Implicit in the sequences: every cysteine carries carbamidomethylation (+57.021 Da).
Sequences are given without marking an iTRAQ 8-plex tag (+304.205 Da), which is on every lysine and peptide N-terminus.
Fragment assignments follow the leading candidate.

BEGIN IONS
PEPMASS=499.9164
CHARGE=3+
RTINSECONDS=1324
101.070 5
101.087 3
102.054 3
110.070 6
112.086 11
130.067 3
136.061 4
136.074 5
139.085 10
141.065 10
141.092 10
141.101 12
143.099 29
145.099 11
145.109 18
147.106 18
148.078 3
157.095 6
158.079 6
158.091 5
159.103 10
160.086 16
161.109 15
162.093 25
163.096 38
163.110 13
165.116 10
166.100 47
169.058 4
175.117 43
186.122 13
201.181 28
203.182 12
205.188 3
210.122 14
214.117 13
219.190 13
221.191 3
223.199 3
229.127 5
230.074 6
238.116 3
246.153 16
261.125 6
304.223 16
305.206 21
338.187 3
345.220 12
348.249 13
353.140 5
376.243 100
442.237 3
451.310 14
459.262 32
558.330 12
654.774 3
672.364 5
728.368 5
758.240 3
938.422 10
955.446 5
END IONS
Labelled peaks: 175.117 y1+, 246.153 y2+, 345.220 y3+, 459.262 y4+, 558.330 y5+, 376.243 b1+, 158.091 y1-NH3+, 229.127 y2-NH3+, 442.237 y4-NH3+, 348.249 a1+, 112.086 Imm-R-NH3
Best candidate: APS[+79.9663]ADNVNVAR
Match probability: 0.99
Elemental formula: C52[13C]7H101N19[15N]O23P
Monoisotopic mass: 1496.7291 Da
Error: -1.2 ppm
Intensity explained: 31%
Taxon: Drosophila melanogaster
Observed mass: 1496.727 Da

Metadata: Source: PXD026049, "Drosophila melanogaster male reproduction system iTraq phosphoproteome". In terms of species, the sample is from Drosophila melanogaster. The study asks how Wolbachia (wMel) infection changes the phosphoproteome of the male reproductive system of Drosophila melanogaster, in relation to spermatogenesis. Male reproductive systems from Wolbachia-infected flies and uninfected (Wolbachia-free) flies were compared in three biological replicates each using iTRAQ labelling and phosphopeptide enrichment. The sample: material: male reproductive system (testis, accessory gland, ejaculatory duct, ejaculatory bulb); extract: TiO2 phosphopeptide enrichment; mixed conditions: Wolbachia wMel-infected and uninfected males, 3 replicates each. Cleaved with trypsin. How were the spectra acquired? On Q Exactive HF, using HCD.